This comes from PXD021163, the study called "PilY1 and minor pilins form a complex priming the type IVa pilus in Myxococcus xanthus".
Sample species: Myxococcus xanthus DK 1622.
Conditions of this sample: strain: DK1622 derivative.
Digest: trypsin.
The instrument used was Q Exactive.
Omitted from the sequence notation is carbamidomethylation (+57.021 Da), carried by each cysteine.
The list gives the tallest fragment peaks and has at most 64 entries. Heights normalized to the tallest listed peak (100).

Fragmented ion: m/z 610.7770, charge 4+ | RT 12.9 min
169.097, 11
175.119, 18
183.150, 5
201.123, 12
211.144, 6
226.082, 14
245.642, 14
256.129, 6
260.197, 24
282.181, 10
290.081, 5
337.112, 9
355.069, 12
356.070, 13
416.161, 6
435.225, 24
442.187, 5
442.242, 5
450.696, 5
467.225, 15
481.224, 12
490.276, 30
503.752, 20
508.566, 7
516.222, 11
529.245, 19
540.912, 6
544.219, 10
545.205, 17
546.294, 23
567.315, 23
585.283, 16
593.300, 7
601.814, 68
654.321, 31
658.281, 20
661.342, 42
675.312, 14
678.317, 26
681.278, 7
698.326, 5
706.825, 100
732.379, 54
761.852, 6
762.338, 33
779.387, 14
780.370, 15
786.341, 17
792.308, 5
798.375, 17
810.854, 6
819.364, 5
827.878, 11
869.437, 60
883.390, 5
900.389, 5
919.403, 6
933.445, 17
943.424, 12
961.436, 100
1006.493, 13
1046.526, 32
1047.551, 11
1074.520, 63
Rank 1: IPASCEQNQGGEYHHAGNPAFR [98%]
Modified residues: only the fixed ones | Formula: C103H150N34O34S | Theoretical neutral mass: 2439.0774 Da | Explained intensity: 49% | Bonds covered: 15 of 21 | Observed mass: 2439.079 Da
Annotated peaks:
- 169.097: int(PA)
- 175.119: y1+
- 183.150: a2+
- 211.144: b2+
- 245.642: y4++
- 256.129: int(PAS)
- 282.181: b3+
- 290.081: int(CE)
- 416.161: int(PASC)
- 435.225: y8++
- 490.276: y4+
- 503.752: y9++
- 529.245: b5+
- 545.205: int(PASCE)
- 585.283: y10++
- 658.281: b6+
- 661.342: y6+
- 678.317: y12++
- 706.825: y13++
- 732.379: y7+
- 761.852: y14-H2O++
- 762.338: y14-NH3++
- 786.341: b7+
- 819.364: y15-NH3++
- 827.878: y15++
- 869.437: y8+
- 883.390: y16-NH3++
- 900.389: b8+
- 1006.493: y9+